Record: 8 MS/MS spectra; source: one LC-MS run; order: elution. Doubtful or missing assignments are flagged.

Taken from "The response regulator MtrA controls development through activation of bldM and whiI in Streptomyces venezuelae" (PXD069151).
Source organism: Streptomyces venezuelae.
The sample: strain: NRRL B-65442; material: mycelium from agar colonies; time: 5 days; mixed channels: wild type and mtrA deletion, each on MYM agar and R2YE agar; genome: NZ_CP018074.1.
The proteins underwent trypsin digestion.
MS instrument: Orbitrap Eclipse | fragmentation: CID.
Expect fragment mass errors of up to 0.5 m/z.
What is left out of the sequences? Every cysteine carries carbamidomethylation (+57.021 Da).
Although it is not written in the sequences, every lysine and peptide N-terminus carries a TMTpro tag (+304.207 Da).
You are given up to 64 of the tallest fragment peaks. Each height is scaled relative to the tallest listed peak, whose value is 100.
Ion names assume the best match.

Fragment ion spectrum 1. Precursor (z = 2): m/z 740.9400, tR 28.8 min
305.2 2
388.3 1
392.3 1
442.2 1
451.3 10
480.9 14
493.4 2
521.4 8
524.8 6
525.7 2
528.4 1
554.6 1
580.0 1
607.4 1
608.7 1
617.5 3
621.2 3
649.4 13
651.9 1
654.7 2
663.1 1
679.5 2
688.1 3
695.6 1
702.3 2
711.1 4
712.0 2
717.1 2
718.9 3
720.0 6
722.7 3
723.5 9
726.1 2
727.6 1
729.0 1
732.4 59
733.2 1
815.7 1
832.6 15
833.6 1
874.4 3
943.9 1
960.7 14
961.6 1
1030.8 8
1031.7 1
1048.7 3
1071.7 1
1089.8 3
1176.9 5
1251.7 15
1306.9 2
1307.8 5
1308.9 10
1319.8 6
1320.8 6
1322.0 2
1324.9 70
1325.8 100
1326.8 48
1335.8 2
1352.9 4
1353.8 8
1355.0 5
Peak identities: y1 +K (451.3), y4 +PQR (832.6), y5 +Q (960.7), y5^2 (480.9), y6 +E (1089.8), b2 +SE (521.4), b3 +Q (649.4), b5 +PQ (874.4), b6 +R (1030.8), p-H2O^2 (732.4), y4 13C (833.6), y5 13C (961.6), b6 13C (1031.7)
Proposed sequence: SEQPQRK
Chance of being right: 55%
Precursor neutral mass: 1479.865 Da

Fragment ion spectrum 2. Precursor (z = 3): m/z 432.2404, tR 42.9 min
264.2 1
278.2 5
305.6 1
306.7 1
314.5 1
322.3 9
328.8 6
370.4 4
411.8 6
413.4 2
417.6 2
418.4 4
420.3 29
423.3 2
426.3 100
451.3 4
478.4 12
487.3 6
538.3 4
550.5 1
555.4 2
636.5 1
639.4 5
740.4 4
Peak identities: y2 +FR (322.3), y3 +E (451.3), y4 +S (538.3), y5 +T (639.4), y6 +T (740.4), b1 +L (418.4), b2 +H (555.4), b2^2 (278.2), b3^2 +T (328.8), b6^2 +TSE (487.3), b4-H2O^2 (370.4), b6-H2O^2 (478.4), p-H2O^3 (426.3)
Proposed sequence: LHTTSEFR
Chance of being right: 90%
Modified residues: only the fixed ones | Precursor neutral mass: 1293.699 Da | Residues whose order the peaks leave open: F7-R8

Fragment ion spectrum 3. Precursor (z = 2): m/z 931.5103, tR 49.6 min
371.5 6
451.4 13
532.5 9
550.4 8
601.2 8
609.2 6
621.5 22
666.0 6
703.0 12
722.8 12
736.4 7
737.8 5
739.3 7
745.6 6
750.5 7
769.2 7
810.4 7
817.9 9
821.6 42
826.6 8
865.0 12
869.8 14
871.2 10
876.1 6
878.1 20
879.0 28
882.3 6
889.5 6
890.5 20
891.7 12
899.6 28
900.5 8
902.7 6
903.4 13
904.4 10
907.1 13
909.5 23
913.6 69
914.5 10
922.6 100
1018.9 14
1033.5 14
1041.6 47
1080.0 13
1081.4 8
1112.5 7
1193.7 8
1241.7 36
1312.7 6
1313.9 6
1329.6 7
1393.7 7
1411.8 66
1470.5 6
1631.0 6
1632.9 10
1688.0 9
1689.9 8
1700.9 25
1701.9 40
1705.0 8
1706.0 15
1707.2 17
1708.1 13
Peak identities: y1 +K (451.4), y3 +GI (621.5), y4 +E (750.5), y5 +A (821.6), y9 (1193.7), b8 (1041.6), b9 +A (1112.5), b10 +E (1241.7), b12 +GI (1411.8), b12-H2O (1393.7), p-H2O^2 (922.6)
Proposed sequence: YGGSSVADAEGIK
Chance of being right: 60%
Precursor neutral mass: 1861.006 Da

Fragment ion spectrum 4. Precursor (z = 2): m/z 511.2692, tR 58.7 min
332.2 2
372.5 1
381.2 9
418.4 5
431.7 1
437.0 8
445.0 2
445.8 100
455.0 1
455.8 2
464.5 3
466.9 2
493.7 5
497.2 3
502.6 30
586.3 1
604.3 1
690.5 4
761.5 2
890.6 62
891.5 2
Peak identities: nothing assigned
Proposed sequence: none found
Precursor neutral mass: 1020.524 Da

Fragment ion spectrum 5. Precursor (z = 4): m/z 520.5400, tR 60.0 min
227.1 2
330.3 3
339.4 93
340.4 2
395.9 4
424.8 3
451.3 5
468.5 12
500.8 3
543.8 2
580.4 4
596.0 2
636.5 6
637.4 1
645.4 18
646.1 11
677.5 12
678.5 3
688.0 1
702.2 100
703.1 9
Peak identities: y1 +K (451.3), y2 +E (580.4), y3 +P (677.5), y3^2 (339.4), y4^2 +L (395.9), b9^2 (645.4), b10^2 +L (702.2), b9-H2O^2 (636.5)
Proposed sequence: TTGCHDITVLPEK
Chance of being right: 98%
Modified residues: only the fixed ones | Precursor neutral mass: 2078.131 Da | Residues whose order the peaks leave open: T1-V9

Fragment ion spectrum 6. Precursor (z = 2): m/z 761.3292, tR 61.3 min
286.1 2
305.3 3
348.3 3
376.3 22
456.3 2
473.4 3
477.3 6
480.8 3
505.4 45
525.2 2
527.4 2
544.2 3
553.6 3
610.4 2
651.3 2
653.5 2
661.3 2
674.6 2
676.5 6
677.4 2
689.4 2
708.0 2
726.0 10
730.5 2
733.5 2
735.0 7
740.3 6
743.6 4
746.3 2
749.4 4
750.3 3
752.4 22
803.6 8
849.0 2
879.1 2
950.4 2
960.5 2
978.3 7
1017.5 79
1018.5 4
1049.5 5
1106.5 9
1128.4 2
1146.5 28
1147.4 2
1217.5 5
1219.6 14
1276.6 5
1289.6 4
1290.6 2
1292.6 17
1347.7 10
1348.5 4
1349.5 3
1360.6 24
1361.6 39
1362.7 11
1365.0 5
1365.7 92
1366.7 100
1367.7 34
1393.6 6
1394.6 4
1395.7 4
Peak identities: nothing assigned
Proposed sequence: unassigned
Precursor neutral mass: 1520.644 Da

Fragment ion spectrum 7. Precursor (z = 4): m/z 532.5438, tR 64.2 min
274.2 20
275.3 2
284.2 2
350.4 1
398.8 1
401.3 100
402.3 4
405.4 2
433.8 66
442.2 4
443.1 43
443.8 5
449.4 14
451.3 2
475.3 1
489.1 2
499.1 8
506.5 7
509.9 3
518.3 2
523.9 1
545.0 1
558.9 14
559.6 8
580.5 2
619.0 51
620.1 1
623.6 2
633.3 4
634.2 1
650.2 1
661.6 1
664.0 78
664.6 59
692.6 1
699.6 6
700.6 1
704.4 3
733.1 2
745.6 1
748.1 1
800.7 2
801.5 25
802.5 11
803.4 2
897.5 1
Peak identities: y2 +VR (274.2), y5 +DED (633.3), y6 +A (704.4), y7 +P (801.5), y7^2 (401.3), y9^2 +PL (506.5), b7^2 (558.9), b9^2 +PL (664.0), b9^3 (443.1), b14^3 (619.0), y5 13C (634.2), y7 13C (802.5)
Proposed sequence: LDLVHPHPLPADEDVR
Chance of being right: 95%
Modified residues: only the fixed ones | Precursor neutral mass: 2126.146 Da | Residues whose order the peaks leave open: L1-H7, P8-L9, D12-D14, V15-R16

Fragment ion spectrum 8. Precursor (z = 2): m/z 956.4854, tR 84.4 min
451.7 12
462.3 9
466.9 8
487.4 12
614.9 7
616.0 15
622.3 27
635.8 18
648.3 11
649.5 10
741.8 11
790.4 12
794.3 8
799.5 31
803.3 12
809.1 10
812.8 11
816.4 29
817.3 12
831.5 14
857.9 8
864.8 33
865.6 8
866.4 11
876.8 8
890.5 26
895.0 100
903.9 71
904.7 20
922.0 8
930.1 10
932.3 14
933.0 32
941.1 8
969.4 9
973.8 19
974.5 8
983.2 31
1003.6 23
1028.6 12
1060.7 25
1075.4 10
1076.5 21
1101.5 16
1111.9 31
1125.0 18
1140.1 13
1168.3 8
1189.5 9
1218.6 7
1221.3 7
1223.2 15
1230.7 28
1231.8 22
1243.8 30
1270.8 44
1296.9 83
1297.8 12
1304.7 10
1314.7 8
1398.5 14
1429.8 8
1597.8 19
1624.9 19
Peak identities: nothing assigned
Proposed sequence: unknown
Precursor neutral mass: 1910.956 Da